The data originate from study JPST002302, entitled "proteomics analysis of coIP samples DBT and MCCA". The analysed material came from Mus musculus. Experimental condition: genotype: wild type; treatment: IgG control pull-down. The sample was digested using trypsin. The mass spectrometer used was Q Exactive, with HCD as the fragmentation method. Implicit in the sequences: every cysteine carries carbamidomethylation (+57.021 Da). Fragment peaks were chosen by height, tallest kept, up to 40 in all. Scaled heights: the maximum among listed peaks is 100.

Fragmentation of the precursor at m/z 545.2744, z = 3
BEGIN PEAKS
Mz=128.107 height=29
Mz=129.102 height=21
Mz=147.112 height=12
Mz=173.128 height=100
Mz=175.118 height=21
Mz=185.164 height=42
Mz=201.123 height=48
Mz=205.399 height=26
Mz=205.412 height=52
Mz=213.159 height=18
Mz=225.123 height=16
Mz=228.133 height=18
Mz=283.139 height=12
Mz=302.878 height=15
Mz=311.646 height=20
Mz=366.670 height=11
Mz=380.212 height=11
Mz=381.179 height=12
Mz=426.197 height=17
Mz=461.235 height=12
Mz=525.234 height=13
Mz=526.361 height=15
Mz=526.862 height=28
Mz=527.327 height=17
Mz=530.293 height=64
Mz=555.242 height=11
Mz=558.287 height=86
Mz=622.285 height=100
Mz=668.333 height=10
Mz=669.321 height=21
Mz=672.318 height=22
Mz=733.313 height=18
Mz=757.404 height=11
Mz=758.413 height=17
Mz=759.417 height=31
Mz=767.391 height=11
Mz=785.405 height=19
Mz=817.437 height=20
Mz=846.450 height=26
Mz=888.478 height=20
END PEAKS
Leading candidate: LVESEGGLVQPGSSM(ox)K - very strong, 99%
PTMs: oxidation on M15; Elemental formula: C68H116N18O26S; Calculated monoisotopic mass: 1632.8029 Da; Error: -0.9 ppm; From protein: Immunoglobulin heavy variable 5-16 (Ighv5-16, A0A0B4J1P4); Location: 23-38; Taxon: Mus musculus; Observed mass: 1632.801 Da
Peaks accounted for:
mz,ion
147.112,y1
381.179,y3
525.234,y5
622.285,y6
311.646,y6++
213.159,b2
672.318,b7
785.405,b8
129.102,y1-H2O
461.235,y5-CH4SO
558.287,y6-CH4SO
733.313,y7-NH3
366.670,y7-H2O++
767.391,b8-H2O
185.164,a2
757.404,a8
228.133,internal-GGL
283.139,internal-QPG